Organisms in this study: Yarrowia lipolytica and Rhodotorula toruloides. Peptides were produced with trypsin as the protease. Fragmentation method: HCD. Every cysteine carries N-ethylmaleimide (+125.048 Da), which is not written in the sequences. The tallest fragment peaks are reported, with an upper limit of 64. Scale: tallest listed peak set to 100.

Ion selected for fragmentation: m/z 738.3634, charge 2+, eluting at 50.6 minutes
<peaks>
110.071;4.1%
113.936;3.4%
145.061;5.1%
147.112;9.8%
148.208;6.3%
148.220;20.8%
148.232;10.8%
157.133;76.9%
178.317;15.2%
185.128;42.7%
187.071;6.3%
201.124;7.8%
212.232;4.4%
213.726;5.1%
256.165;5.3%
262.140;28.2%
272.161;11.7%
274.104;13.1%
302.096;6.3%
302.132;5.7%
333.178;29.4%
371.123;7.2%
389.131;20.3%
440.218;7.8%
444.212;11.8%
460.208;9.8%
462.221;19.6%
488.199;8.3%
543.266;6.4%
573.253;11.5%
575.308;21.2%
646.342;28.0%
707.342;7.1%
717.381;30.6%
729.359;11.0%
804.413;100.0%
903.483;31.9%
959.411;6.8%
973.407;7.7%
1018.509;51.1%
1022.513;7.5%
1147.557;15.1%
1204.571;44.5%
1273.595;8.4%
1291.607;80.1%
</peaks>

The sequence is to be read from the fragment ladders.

With a charge of 2+, the precursor at m/z 738.3634 amounts to 1474.712 Da as a neutral molecule.

y ions in order from the C-terminus, measured from water plus a proton (19.018):
y1 147.112: +128.094 = K
y2 262.140: +115.028 = a mass that would fit D
y3 333.178: +71.038 = A
y4 462.221: +129.043 = E
y5 575.308: +113.087 = L/I
y6 646.342: +71.034 = A
y7 717.381: +71.039 = A
y8 804.413: +87.032 = S
y9 903.483: +99.070 = V
y10 1018.509: +115.026 = D
y11 1147.557: +129.048 = E
y12 1204.571: +57.014 = G
y13 1291.607: +87.036 = S
Delta (MH+ - last y): 184.11 = a gap that fits A + L/I (order open)

b series, read from the N-terminus, beginning at a proton (1.007):
b2 185.128: +184.121 = a gap that fits A + L/I (order open)
b3 272.161: +87.033 = S
b ion 573.253: +301.092 = a gap that fits D + W (order open)

The steps fix <gap 184.121>SGEDVSAALEA<gap 115.028>K, where a mass stands for residues that they leave open. Read L as L or I.

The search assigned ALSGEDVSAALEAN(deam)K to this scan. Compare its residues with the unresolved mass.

184.121: AL, 184.121 by calculation
115.028: N(deam), 115.027 by calculation
Total: 1474.715 Da calculated, 1474.712 Da from the precursor.

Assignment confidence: 99%
Peak labels: 145.06: internal SG, 147.11: y(1), 157.13: a(2), 185.13: b(2), 187.07: internal GE, 201.12: internal LS, 256.17: internal AAL, 262.14: y(2), 272.16: b(3), 274.10: internal SGE, 333.18: y(3), 389.13: internal SGED, 440.22: b(5)-H2O, 444.21: y(4)-H2O, 462.22: y(4), 573.25: b(6), 575.31: y(5), 646.34: y(6), 717.38: y(7), 729.36: precursor-H2O++, 804.41: y(8), 903.48: y(9), 1018.51: y(10), 1147.56: y(11), 1204.57: y(12), 1273.60: y(13)-H2O, 1291.61: y(13)